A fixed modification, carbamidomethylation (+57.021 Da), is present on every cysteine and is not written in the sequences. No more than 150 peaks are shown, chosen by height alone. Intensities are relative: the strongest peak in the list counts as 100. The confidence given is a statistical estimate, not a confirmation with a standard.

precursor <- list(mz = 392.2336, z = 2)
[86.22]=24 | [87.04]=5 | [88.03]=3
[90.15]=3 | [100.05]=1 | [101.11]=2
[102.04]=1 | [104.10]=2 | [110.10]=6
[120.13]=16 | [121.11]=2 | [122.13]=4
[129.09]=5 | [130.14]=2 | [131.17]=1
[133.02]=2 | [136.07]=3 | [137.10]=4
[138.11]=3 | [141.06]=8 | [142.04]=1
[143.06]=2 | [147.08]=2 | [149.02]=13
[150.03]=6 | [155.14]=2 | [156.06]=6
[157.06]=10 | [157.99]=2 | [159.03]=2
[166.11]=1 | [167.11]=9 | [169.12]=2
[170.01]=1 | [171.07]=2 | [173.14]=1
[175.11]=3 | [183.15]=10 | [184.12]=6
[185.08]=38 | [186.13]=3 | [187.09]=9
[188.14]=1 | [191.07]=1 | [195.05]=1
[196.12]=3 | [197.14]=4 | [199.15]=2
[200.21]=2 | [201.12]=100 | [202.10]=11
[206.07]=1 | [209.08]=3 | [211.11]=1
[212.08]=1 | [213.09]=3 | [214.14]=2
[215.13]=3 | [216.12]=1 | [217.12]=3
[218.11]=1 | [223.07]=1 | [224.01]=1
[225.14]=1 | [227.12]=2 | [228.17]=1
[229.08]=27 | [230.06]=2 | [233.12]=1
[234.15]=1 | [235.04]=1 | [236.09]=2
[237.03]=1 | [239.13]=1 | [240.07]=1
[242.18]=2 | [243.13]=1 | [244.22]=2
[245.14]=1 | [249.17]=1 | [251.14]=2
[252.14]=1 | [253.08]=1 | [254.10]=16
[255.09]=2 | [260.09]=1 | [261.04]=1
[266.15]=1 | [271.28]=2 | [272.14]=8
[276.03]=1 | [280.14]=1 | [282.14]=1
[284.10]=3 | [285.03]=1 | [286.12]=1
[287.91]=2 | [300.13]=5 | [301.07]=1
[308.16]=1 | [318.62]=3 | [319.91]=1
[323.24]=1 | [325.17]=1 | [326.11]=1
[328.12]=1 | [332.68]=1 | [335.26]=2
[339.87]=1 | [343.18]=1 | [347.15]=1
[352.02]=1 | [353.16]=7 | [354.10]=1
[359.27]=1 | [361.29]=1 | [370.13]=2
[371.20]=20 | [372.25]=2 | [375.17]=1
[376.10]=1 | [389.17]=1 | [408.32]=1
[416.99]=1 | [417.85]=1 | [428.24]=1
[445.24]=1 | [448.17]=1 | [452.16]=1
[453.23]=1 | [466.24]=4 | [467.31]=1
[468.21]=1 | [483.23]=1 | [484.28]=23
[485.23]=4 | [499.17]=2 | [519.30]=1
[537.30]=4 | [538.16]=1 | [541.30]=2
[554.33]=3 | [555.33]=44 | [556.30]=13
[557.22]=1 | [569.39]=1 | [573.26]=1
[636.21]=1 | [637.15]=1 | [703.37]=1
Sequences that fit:
1. DLALVSR(+10.01) (prob. 0.99)
Modified residues: a heavy SILAC label on R7 | Chemical formula: C27[13C]6H60N6[15N]4O11 | Calculated monoisotopic mass: 782.4526 Da | Error: +0.1 ppm | Matched intensity: 54% | Cleavages seen: 4 of 6 | Protein's organism: Homo sapiens | Neutral mass: 782.453 Da
Peak labels:
a2: 201.12
y5: 555.33
y1: 185.08
b2: 229.08
Imm-L/I: 86.22
y4: 484.28
y3: 371.20
y2-H2O: 254.10
y5 isotope: 556.30
y1-H2O: 167.11
y2 or a3: 272.14
y3-H2O: 353.16
b3: 300.13
y4 isotope: 485.23
y5-H2O: 537.30
y4-H2O: 466.24
y3 isotope: 372.25
y4-H2O isotope: 467.31
y3-H2O isotope: 354.10
y5-H2O isotope: 538.16

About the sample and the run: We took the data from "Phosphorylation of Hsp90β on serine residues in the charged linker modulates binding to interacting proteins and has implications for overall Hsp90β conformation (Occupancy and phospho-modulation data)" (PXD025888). The sample derives from Homo sapiens. Spectra were acquired on Orbitrap Fusion. Expect fragment mass errors of up to 0.5 m/z.